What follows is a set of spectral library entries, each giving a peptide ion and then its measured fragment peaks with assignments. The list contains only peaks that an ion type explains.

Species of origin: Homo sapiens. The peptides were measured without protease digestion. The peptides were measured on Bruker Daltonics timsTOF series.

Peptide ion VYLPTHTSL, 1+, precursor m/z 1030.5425
263.13	2	b2
437.21	4	int PTHT
439.23	4	y4-H2O
457.23	12	y4
637.32	20	y6-H2O
655.34	100	y6
683.38	12	a6
693.37	5	b6-H2O
711.38	16	b6
768.42	13	y7
784.43	4	a7
794.41	7	b7-H2O
812.43	28	b7
871.47	2	a8
899.46	9	b8
931.48	4	y8
1012.54	21	precursor-H2O
How sure: 0.99

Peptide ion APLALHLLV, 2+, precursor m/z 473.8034
282.18	6	b3
322.18	24	int ALH
353.21	11	b4
395.26	11	int PLAL
435.27	73	int LALH
466.30	12	b5
477.32	6	int LHLL
481.31	14	y4
532.32	100	int PLALH
575.37	19	a6
594.39	15	y5
603.36	92	b6
645.40	100	int PLALHL
665.43	73	y6
688.44	10	a7
716.44	43	b7
778.52	96	y7
829.53	11	b8
875.57	83	y8
How sure: 0.99